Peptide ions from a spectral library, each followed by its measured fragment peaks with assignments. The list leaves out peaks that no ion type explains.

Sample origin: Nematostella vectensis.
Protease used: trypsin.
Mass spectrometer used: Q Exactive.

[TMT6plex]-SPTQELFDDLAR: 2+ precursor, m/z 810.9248
101.07 6 immonium Q
112.09 8 immonium R-NH3
120.08 23 immonium F
158.09 8 y1-NH3
175.12 60 y1
229.13 8 y2-NH3
230.17 100 cleaved tag
246.16 6 y2
289.21 24 a1
317.20 45 b1
359.24 55 y3
474.27 40 y4
643.36 13 b4
736.36 7 y6
772.40 22 b5
849.44 10 y7
885.48 18 b6
1147.58 15 b8
1207.59 7 y10
1262.60 20 b9
1304.64 40 y11
Reliability: secure

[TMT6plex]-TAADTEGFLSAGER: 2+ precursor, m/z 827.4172
120.08 20 immonium F
158.09 9 y1-NH3
175.12 68 y1
230.17 100 cleaved tag
303.22 16 a1
331.22 26 b1
344.15 11 y3-NH3
402.25 17 b2
473.29 12 b3
588.32 53 b4
818.41 44 b6
836.42 26 y8
875.43 23 b7
1022.49 30 b8
1066.51 56 y10
1135.58 14 b9
1181.54 13 y11
1252.58 19 y12
1323.61 26 y13
Reliability: secure

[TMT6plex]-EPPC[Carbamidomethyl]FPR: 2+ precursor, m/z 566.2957
112.09 9 immonium R-NH3
120.08 42 immonium F
158.09 15 y1-NH3
175.12 57 y1
230.17 82 cleaved tag
255.14 26 y2-NH3
272.17 12 y2
331.22 33 a1
359.21 48 b1
387.19 10 y6++
456.26 12 b2
502.21 11 int(PPC[Carbamidomethyl]F)
676.32 7 y5
713.35 25 b4
756.35 10 y6-NH3
773.38 100 y6
832.42 11 a5
860.41 11 b5
Reliability: probable

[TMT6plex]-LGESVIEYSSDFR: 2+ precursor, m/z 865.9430
102.05 4 immonium E
120.08 14 immonium F
136.08 14 immonium Y
158.09 5 y1-NH3
175.12 31 y1
230.17 32 cleaved tag
305.16 7 y2-NH3
315.26 7 a1
322.19 100 y2
343.25 14 b1
400.28 4 b2
420.19 3 y3-NH3
501.32 5 a3
507.22 3 y4-NH3
529.32 10 b3
616.35 12 b4
687.42 7 a5
715.42 21 b5
774.34 9 y6
828.50 9 b6
856.93 7 prec-H2O++
903.38 4 y7
929.55 3 a7
957.54 19 b7
1016.46 4 y8
1120.60 6 b8
1202.56 6 y10
1388.63 10 y12
1409.69 23 b11
Reliability: secure